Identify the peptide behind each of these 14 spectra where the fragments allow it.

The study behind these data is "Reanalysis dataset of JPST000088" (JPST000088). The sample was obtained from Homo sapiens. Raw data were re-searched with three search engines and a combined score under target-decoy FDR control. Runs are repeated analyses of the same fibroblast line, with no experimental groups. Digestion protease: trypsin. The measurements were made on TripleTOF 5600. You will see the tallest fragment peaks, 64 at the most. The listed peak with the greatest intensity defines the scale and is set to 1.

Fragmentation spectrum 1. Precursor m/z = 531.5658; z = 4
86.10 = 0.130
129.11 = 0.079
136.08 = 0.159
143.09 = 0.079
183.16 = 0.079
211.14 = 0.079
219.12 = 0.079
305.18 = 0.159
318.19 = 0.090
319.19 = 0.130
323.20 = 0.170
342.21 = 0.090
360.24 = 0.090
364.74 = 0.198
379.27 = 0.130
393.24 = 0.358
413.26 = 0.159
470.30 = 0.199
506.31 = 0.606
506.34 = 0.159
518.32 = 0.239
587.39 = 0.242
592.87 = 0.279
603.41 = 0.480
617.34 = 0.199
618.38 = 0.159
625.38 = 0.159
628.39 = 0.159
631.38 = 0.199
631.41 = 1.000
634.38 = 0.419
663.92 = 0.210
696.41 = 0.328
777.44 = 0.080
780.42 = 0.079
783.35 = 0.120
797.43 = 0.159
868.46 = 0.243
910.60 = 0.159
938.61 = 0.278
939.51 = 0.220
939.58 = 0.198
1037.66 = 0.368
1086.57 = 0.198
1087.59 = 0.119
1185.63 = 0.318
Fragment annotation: y4 506.31 | y5 634.38 | y6 797.43 | y7 868.46 | y8 939.51 | y9 1086.57 | y10 1185.63 | b4 518.32 | b5 631.41 | b9 1037.66 | b10 2+ 592.87 | b11 2+ 628.39 | y5-NH3 617.34 | y6-NH3 780.42 | a5 603.41 | int(PPLVFA) 625.38
Best hit: IRFTLPPLVFAAYQLAFR, 0.90
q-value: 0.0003

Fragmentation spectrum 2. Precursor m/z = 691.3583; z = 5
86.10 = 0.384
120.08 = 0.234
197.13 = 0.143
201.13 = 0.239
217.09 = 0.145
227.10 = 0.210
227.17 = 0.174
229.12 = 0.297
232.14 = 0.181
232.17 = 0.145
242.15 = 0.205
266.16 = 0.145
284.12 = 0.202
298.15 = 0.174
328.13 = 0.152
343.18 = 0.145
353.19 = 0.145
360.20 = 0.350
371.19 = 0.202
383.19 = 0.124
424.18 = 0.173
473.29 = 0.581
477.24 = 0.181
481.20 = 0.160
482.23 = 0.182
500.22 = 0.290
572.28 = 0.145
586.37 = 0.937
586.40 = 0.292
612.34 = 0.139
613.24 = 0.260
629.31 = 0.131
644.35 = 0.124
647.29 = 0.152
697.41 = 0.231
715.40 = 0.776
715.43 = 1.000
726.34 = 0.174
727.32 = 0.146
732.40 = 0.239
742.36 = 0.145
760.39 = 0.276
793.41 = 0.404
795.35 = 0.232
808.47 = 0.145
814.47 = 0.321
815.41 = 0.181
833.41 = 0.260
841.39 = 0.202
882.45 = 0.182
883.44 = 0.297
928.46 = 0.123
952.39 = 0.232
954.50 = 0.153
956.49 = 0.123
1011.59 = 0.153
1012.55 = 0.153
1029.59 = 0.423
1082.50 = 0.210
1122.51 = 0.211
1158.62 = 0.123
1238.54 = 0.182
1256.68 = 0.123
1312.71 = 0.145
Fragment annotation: y2 232.14 | y3 360.20 | y4 473.29 | y5 586.37 | y6 715.40 | y7 814.47 | y11 1158.62 | b4 371.19 | b8 833.41 | y6-H2O 697.41 | y10-NH3 1012.55 | b4-H2O 353.19 | b8-H2O 815.41 | b9-H2O 928.46 | int(DLGP) 383.19 | int(SEFL) 477.24 | imm L/I 86.10 | imm F 120.08
Best hit: VSPSVSEFLLQLDSC(+57.02)HLDLGPEGGTVELIQGR, 0.90
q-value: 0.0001

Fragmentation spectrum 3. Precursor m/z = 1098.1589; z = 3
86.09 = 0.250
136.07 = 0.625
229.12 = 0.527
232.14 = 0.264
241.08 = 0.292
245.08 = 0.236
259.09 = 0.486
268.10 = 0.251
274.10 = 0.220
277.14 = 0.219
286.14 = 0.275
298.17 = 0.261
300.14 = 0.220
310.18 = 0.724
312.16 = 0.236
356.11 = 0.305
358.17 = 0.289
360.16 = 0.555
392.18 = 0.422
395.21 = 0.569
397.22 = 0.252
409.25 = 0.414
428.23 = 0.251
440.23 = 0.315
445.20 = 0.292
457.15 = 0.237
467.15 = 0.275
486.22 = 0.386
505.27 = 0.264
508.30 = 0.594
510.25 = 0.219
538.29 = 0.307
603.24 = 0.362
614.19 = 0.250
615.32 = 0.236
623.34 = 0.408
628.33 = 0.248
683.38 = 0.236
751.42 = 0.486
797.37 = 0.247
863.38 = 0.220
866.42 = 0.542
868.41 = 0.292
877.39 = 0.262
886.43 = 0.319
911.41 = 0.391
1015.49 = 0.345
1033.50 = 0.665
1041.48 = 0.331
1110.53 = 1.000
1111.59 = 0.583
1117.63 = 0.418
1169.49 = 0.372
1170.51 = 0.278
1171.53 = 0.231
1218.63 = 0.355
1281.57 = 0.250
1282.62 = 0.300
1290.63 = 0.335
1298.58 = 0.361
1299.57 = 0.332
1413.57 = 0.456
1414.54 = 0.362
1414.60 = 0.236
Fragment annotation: y2 310.18 | y3 409.25 | y4 538.29 | y7 911.41 | y9 1169.49 | y11 1413.57 | b7 628.33 | b9 886.43 | b10 1033.50 | b9-H2O 868.41 | b10-H2O 1015.49 | int(LGD) 286.14 | int(EEV) 358.17 | imm L/I 86.09 | imm Y 136.07
Best hit: GLLGDATEEFIESLDSTTDEEEDEEEVYK, 0.90
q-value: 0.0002

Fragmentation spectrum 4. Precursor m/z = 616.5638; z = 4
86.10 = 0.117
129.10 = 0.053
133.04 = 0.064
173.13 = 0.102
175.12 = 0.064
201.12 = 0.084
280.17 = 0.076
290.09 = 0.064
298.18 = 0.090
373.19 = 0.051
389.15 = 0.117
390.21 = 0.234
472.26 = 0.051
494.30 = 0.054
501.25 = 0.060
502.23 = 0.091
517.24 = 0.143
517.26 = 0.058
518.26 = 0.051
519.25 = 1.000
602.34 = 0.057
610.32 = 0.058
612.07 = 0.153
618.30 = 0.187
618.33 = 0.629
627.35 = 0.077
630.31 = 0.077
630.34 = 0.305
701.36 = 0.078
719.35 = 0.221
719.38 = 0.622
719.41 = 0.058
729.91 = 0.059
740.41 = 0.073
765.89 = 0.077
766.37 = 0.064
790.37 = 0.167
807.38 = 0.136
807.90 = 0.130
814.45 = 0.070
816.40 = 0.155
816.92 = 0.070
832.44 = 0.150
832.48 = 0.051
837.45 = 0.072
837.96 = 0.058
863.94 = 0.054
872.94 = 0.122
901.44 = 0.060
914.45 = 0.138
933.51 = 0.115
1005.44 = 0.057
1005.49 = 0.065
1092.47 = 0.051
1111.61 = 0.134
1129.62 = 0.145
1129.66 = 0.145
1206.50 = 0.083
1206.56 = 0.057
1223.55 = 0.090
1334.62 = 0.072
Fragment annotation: y1 175.12 | y3 390.21 | y4 519.25 | y5 618.33 | y6 719.38 | y7 832.44 | y8 933.51 | y10 1129.62 | y13 2+ 729.91 | y15 2+ 837.45 | b4 517.24 | b5 630.34 | b6 790.37 | b8 1005.44 | b9 1092.47 | b10 1206.50 | b11 1334.62 | b14 2+ 816.40 | b15 2+ 872.94 | y3-NH3 373.19 | y4-H2O 501.25 | y4-NH3 502.23 | y6-H2O 701.36 | y7-H2O 814.45 | y10-H2O 1111.61 | b14-H2O 2+ 807.38 | b14-NH3 2+ 807.90 | b15-H2O 2+ 863.94 | b16-H2O 2+ 914.45 | prec-H2O 4+ 612.07 | int(PVT) 298.18 | int(C(+57.02)EV) 389.15 | imm L/I 86.10 | imm C(cam) 133.04
Best hit: KC(+57.02)EVLC(+57.02)SQSNKPVTLTVEQSR, 0.99
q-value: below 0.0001

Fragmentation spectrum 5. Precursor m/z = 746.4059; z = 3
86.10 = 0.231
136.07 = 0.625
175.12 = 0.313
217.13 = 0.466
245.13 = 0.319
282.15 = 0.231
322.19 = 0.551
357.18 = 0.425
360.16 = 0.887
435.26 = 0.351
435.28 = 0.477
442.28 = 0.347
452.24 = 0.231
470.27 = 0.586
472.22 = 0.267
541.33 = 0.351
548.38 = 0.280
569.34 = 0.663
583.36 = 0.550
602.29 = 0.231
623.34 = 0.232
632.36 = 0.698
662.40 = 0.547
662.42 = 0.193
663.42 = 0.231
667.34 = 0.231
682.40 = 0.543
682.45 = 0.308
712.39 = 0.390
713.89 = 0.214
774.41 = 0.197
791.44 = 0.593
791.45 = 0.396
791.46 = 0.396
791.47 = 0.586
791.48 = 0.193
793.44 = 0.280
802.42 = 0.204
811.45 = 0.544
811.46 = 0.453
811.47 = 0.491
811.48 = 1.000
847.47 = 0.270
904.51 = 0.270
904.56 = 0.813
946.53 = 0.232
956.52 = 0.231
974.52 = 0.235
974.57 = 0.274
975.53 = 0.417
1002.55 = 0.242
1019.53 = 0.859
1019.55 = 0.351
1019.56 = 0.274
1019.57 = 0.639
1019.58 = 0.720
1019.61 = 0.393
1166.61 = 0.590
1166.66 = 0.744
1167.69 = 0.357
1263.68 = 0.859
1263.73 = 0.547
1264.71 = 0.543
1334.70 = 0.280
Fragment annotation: y1 175.12 | y2 322.19 | y5 662.40 | y6 791.44 | y7 904.51 | y8 1019.55 | y9 1166.61 | y10 1263.68 | b6 569.34 | b7 682.40 | b8 811.46 | b9 974.52 | y6-NH3 774.41 | y10-H2O 2+ 623.34 | b8-H2O 793.44 | b9-H2O 956.52 | a6 541.33 | a9 946.53 | int(PFD) 360.16 | imm L/I 86.10 | imm Y 136.07
Best hit: VPTTGIIEYPFDLENIIFR, 0.99
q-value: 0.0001

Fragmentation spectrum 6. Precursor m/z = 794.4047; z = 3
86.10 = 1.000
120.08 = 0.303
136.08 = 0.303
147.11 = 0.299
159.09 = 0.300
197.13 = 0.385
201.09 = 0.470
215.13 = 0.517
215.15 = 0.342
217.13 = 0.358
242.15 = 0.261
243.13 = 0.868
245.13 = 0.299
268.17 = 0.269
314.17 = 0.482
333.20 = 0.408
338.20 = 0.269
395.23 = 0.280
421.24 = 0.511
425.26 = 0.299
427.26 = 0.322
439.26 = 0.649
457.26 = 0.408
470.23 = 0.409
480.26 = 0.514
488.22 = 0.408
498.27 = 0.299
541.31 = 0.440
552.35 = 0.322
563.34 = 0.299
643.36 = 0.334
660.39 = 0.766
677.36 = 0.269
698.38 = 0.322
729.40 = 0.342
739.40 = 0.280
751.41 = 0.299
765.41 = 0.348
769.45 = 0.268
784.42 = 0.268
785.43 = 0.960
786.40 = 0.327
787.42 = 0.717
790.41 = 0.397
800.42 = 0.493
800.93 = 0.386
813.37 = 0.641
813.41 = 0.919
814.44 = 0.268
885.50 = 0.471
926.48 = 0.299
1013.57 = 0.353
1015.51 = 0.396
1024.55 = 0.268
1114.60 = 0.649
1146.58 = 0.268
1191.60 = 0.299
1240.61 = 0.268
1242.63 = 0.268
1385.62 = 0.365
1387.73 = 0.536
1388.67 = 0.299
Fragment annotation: y1 147.11 | y2 333.20 | y3 480.26 | y7 926.48 | y11 1385.62 | b2 243.13 | b4 457.26 | b3-H2O 338.20 | b4-H2O 439.26 | b5-H2O 552.35 | imm L/I 86.10 | imm F 120.08
Best hit: EIITLQLGQC(+57.02)GNQIGFEFWK, 0.90
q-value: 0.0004

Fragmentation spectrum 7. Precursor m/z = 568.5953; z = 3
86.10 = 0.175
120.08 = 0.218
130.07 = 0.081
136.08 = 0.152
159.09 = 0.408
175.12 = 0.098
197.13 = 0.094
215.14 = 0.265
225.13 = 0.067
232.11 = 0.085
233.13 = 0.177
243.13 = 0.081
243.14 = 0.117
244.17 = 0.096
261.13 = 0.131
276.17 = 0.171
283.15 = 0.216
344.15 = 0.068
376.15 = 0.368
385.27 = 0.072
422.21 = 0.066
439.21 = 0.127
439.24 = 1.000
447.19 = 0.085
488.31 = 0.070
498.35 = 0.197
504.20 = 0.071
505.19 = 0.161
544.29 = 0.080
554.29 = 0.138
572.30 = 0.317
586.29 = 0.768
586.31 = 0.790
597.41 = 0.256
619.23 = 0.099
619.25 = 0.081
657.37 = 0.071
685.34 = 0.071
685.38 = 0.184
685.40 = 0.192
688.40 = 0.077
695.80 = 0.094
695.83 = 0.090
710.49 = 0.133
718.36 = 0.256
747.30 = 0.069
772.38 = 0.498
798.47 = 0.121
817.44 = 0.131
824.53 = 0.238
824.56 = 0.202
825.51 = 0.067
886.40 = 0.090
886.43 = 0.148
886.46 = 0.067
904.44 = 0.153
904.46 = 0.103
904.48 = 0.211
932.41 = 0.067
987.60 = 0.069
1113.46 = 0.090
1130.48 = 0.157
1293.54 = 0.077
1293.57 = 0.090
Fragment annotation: y1 175.12 | y2 276.17 | y3 439.24 | y4 586.29 | y5 772.38 | y6 886.43 | y8 1130.48 | y9 1293.54 | y10 2+ 695.80 | b2 243.13 | b8 932.41 | y8-NH3 1113.46 | b2-H2O 225.13 | a2 215.14 | int(PY) 261.13 | int(PYD) 376.15 | int(PYDE) 505.19 | int(PYDEN) 619.23 | imm L/I 86.10 | imm F 120.08 | imm Y 136.08 | imm W 159.09
Best hit: ELAPYDENWFYTR, 0.99
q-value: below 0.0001

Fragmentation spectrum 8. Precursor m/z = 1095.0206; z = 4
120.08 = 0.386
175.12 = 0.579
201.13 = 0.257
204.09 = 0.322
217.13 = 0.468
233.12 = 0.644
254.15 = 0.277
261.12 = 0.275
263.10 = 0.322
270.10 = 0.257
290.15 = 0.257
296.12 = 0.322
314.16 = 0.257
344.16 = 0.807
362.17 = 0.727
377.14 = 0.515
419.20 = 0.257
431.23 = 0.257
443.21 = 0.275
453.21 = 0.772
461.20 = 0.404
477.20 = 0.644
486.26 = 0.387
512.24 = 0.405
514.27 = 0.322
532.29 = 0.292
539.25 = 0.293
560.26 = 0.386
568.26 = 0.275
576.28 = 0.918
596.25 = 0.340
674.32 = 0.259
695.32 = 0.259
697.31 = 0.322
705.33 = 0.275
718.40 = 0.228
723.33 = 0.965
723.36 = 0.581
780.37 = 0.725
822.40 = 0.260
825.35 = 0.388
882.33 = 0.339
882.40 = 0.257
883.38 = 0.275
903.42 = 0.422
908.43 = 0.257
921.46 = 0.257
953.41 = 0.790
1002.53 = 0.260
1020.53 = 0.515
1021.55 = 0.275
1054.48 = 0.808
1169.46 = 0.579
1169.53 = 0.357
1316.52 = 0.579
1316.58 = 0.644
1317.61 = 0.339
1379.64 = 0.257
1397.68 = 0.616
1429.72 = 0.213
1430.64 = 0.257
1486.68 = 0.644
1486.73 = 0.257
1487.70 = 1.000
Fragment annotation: y2 290.15 | y3 453.21 | y6 825.35 | y8 953.41 | y8 2+ 477.20 | y10 1169.46 | y11 1316.52 | b4 461.20 | b6 723.33 | b6-H2O 705.33 | b8-H2O 903.42 | b12-NH3 1379.64 | a2 217.13 | int(VFD) 362.17 | int(VTVM) 431.23 | imm F 120.08
Best hit: FPSEYVPTVFDNYAVTVMIGGEPYTLGLFDTAGQEDYDR, 0.60

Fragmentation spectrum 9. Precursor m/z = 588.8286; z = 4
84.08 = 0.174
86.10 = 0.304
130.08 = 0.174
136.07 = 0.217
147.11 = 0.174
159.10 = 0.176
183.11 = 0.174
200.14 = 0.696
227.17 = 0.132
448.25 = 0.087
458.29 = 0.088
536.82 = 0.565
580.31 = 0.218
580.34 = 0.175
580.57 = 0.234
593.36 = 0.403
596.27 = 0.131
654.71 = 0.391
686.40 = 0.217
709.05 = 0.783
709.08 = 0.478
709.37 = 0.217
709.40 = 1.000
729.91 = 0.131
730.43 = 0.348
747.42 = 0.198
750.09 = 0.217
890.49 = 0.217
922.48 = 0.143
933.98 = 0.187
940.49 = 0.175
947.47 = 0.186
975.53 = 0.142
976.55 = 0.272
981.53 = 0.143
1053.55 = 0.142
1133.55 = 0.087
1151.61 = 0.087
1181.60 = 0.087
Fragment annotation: y1 147.11 | y9 2+ 536.82 | y10 2+ 593.36 | y11 2+ 686.40 | y12 2+ 729.91 | y16 3+ 654.71 | b6 747.42 | b8 981.53 | a2 200.14 | imm K-NH3 84.08 | imm L/I 86.10 | imm W 159.10
Best hit: NLYSRLFSWLVNRINESIK, 0.90
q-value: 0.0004

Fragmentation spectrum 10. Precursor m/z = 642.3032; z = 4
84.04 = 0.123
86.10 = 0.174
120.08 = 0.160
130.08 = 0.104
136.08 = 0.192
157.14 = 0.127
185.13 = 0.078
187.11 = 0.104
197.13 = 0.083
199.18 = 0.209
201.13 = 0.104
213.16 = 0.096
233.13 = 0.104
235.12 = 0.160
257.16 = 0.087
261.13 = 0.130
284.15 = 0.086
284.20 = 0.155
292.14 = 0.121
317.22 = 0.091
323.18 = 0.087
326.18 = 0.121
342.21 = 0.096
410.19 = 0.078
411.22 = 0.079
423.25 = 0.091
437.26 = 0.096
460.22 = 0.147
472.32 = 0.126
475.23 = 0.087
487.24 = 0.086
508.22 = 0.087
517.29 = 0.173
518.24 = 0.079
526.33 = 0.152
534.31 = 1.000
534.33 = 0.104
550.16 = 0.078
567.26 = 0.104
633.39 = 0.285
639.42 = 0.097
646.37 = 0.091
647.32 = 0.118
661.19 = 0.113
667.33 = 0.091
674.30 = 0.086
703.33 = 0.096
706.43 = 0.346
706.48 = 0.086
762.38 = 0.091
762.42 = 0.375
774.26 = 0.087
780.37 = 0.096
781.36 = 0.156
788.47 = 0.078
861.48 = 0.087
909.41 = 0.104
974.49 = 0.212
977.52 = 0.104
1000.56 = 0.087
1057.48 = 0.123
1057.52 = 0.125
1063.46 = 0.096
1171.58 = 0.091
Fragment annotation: y3 437.26 | y4 534.31 | y5 633.39 | y6 762.42 | y7 861.48 | b2 185.13 | b3 284.20 | b5 526.33 | b6 639.42 | y2-NH3 257.16 | y4-NH3 517.29 | a2 157.14 | int(EVP) 326.18 | int(VLE) 342.21 | imm E-H2O 84.04 | imm L/I 86.10 | imm Y 136.08
Best hit: ALVLELC(+57.02)C(+57.02)NDESGEDVEVPYVR, 0.90
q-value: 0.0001

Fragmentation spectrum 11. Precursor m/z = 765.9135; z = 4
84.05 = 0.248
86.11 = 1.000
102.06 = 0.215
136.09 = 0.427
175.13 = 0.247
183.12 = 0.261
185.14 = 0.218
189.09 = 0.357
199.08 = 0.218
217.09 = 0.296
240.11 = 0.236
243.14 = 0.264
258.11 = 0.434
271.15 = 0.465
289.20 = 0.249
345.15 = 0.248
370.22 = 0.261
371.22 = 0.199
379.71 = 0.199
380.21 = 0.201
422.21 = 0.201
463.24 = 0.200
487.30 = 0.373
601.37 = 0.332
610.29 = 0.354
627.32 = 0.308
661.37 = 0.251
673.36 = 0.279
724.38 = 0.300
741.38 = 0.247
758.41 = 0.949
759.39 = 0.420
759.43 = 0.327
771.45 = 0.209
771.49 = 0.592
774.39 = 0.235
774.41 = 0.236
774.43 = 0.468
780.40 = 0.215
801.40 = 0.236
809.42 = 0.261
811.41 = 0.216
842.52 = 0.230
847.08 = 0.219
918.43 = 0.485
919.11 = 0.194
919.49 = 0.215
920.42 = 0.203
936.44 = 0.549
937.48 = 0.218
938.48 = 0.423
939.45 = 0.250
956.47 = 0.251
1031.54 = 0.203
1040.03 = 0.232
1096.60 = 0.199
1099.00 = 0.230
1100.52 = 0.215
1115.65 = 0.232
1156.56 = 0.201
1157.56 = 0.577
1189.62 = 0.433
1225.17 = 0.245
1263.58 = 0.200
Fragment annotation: y4 487.30 | y6 673.36 | y7 774.41 | y8 937.48 | y9 1100.52 | y10 1157.56 | y18 2+ 1040.03 | y19 2+ 1096.60 | y20 2+ 1189.62 | y18-NH3 2+ 1031.54
Best hit: IASGLGLAWIVGRVLYAYGYYTGEPSKR, 0.90
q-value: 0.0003

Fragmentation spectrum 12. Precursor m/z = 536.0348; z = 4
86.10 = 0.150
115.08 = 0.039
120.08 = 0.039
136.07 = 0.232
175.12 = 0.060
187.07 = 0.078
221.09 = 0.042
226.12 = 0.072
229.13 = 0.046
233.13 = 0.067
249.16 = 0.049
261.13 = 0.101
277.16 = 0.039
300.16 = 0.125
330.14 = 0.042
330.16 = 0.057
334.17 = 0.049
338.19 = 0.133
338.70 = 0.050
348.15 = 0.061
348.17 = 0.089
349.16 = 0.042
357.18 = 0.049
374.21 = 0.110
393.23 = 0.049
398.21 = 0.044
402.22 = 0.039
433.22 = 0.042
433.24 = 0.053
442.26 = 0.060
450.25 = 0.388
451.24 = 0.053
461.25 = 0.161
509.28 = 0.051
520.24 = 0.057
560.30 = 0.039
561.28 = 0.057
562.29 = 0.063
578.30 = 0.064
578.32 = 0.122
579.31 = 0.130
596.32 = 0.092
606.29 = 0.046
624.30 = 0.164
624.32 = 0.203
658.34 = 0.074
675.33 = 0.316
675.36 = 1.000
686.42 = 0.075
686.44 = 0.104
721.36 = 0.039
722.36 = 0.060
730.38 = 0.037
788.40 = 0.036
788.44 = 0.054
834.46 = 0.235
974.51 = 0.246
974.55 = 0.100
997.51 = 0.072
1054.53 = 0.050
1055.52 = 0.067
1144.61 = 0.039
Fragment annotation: y3 393.23 | y4 450.25 | y5 578.30 | y6 675.36 | y6 2+ 338.19 | y7 788.44 | y9 974.51 | y11 1144.61 | b4 461.25 | b5 624.30 | b6 721.36 | b8 997.51 | b9 1054.53 | y2-NH3 229.13 | y4-NH3 433.22 | y5-NH3 561.28 | y6-NH3 658.34 | b3-H2O 330.14 | b5-H2O 606.29 | int(YG) 221.09 | int(PQ) 226.12 | int(YL) 277.16 | int(LGE) 300.16 | int(LYG) 334.17 | int(PYL) 374.21 | imm L/I 86.10 | imm Y 136.07
Best hit: SPYLYPLYGLGELPQGFAR, 0.99
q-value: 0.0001

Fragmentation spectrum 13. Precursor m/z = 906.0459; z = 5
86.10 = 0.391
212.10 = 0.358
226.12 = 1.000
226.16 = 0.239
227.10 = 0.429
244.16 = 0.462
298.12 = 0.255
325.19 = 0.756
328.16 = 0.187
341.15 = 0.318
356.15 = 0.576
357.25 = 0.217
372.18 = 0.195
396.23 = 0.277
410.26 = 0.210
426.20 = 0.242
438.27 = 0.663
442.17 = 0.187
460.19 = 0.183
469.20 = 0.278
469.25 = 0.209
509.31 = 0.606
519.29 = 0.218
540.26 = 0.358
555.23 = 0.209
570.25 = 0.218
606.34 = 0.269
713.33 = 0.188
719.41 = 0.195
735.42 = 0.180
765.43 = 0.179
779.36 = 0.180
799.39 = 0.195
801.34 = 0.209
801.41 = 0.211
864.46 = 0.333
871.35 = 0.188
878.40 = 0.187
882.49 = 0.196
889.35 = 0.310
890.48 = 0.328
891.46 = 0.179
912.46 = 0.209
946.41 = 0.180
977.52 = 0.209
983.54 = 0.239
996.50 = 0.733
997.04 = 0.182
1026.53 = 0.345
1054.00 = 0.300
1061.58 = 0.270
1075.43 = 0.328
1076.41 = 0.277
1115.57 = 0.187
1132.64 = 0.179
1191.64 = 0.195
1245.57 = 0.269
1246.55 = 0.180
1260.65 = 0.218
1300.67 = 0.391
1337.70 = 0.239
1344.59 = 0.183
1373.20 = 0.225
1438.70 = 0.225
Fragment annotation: y2 244.16 | y4 519.29 | y5 606.34 | y6 719.41 | y7 882.49 | y8 983.54 | y11 1300.67 | y17 2+ 996.50 | y18 2+ 1054.00 | y24 2+ 1373.20 | b4 460.19 | b8 889.35 | b9 1075.43 | b12 1344.59 | y2-H2O 226.16 | y7-H2O 864.46 | b4-H2O 442.17 | b5-H2O 570.25 | b8-H2O 871.35 | int(VPQ) 325.19 | int(QQA) 328.16 | int(PEE) 356.15 | int(EEI) 372.18 | int(PQVI) 438.27 | int(PQVIA) 509.31 | imm L/I 86.10
Best hit: EAMQQADDWLGVPQVIAPEEIVDPNVDEHSVMTYLSQFPK, 0.90
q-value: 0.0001

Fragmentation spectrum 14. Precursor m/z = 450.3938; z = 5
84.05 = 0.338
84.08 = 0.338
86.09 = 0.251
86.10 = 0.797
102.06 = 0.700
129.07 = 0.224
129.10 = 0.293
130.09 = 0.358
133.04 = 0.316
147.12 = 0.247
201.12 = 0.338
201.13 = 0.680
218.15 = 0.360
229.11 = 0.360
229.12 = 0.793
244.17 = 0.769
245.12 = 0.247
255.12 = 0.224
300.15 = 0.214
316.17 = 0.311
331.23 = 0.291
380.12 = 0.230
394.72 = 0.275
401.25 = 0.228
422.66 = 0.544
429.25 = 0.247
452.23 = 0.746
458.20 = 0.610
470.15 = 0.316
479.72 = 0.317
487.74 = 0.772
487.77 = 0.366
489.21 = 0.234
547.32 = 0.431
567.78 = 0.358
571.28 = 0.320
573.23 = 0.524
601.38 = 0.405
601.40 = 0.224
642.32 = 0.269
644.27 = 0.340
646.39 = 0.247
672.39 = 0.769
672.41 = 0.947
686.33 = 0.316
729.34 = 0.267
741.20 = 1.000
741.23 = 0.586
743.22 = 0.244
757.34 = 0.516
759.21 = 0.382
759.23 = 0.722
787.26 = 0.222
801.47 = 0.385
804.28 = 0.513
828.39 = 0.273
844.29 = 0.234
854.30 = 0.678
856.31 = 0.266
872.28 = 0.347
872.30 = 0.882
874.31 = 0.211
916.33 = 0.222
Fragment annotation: y2 218.15 | y3 331.23 | y7 2+ 394.72 | y8 2+ 452.23 | y9 2+ 487.74 | b6 759.23 | b7 872.30 | y1-H2O 129.10 | y1-NH3 130.09 | b6-H2O 741.20 | b7-H2O 854.30 | a1 102.06 | int(ADDR) 458.20 | imm K-NH3 84.08 | imm L/I 86.09
Best hit: EC(+57.02)C(+57.02)HGDLLEC(+57.02)ADDRADLAK, 0.90
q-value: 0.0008